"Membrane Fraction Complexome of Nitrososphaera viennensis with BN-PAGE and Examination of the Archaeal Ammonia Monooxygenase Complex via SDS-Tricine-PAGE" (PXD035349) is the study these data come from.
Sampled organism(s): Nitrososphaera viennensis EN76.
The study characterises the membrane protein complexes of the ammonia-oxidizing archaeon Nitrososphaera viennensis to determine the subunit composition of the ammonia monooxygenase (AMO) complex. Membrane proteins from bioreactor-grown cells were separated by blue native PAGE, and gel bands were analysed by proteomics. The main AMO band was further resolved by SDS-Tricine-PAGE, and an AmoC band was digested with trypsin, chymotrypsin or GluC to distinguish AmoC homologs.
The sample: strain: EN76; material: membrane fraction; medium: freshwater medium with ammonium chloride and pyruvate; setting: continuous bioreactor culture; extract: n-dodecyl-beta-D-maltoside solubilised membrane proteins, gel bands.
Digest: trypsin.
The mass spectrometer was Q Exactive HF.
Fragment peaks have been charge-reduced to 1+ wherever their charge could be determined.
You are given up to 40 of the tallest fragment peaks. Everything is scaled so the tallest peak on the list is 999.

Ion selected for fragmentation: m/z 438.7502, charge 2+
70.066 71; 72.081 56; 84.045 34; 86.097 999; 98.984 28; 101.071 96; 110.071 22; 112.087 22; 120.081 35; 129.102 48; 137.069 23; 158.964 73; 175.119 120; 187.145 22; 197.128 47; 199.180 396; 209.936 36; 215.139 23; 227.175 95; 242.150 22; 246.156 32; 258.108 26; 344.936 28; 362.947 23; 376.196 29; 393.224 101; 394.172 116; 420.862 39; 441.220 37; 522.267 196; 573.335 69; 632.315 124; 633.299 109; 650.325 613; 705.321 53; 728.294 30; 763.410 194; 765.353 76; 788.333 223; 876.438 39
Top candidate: ILQEFAR
How sure: confident
Chemical formula: C40H65N11O11; Explained intensity: 73%; Cleavages seen: 6 of 6; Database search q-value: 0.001; Taxon: Nitrososphaera viennensis
Identified fragments:
70.066 71 "unknown"; 72.081 56 "unknown"; 84.045 34 "immonium E-H2O"; 86.097 999 "immonium L/I"; 98.984 28 "unknown"; 101.071 96 "immonium Q"; 110.071 22 "unknown"; 112.087 22 "immonium R-NH3"; 120.081 35 "immonium F"; 129.102 48 "unknown"; 137.069 23 "unknown"; 158.964 73 "unknown"; 175.119 120 "y1"; 187.145 22 "unknown"; 197.128 47 "unknown"; 199.180 396 "a2"; 209.936 36 "unknown"; 215.139 23 "unknown"; 227.175 95 "b2"; 242.150 22 "int. LQ"; 246.156 32 "y2"; 258.108 26 "int. QE"; 344.936 28 "unknown"; 362.947 23 "unknown"; 376.196 29 "y3-NH3"; 393.224 101 "y3"; 394.172 116 "unknown"; 420.862 39 "unknown"; 441.220 37 "unknown"; 522.267 196 "y4"; 573.335 69 "unknown"; 632.315 124 "y5-H2O"; 633.299 109 "y5-NH3"; 650.325 613 "y5"; 705.321 53 "unknown"; 728.294 30 "unknown"; 763.410 194 "y6"; 765.353 76 "unknown"; 788.333 223 "unknown"; 876.438 39 "unknown"